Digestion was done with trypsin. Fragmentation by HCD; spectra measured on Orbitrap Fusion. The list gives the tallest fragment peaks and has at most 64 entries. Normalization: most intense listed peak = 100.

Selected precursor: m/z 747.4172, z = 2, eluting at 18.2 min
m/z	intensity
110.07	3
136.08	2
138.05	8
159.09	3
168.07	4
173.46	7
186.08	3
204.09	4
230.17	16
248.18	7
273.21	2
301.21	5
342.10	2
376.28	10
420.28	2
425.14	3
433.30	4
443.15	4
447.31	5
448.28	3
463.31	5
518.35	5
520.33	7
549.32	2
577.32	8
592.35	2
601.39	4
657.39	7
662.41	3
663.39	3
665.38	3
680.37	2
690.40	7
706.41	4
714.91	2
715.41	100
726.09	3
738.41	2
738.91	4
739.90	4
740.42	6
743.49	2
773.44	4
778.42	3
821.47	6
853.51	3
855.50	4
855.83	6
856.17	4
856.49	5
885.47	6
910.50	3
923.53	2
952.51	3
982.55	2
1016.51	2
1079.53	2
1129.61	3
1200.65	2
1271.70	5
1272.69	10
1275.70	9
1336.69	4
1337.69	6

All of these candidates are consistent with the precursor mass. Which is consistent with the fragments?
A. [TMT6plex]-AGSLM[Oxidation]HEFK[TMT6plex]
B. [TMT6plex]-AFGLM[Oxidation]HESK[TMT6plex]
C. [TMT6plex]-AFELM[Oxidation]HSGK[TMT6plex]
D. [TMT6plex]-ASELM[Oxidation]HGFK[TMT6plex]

Best fit: C

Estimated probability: 99%
Fragment assignments: [(715.41, "precursor-CH4SO²⁺"), (230.17, "intact tag"), (376.28, "y1"), (577.32, "b3"), (520.33, "y3"), (690.40, "b4"), (657.39, "y4"), (740.42, "y5-CH4SO"), (301.21, "b1"), (433.30, "y2"), (773.44, "b5-CH4SO"), (738.91, "precursor-H2O²⁺ 13C"), (110.07, "Imm-H"), (853.51, "y6-CH4SO"), (448.28, "b2"), (1129.61, "y8-CH4SO"), (662.41, "a4"), (273.21, "a1"), (738.41, "precursor-H2O²⁺"), (549.32, "a3"), (982.55, "y7-CH4SO"), (420.28, "a2")]